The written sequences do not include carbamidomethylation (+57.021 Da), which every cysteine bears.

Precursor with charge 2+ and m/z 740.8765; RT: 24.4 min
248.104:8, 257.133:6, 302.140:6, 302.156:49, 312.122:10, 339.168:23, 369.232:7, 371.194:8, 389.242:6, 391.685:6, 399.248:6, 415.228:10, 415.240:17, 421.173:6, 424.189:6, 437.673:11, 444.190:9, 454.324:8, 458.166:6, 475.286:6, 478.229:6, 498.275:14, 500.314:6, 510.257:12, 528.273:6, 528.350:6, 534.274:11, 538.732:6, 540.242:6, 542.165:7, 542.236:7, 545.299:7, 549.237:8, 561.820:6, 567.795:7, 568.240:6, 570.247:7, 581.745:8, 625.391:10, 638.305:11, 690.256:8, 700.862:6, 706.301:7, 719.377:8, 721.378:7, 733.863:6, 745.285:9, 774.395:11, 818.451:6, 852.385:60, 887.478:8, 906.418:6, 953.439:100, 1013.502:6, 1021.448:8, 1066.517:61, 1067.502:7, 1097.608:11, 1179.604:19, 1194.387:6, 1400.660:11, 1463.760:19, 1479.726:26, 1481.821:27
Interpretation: GIMILTNNNDFTK, 0.90
Theoretical neutral mass: 1479.7392 Da; Mass error: -0.5 ppm; Backbone bonds with an ion: 5 of 12; Organism: Plasmodium berghei; Neutral mass: 1479.738 Da
Peak annotations: 302.16 (b3), 415.24 (b4), 458.17 (internal NNND), 510.26 (y4), 852.39 (y7), 953.44 (y8), 1066.52 (y9), 1179.60 (y10)

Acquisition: Digest: trypsin. Instrument = timsTOF Pro.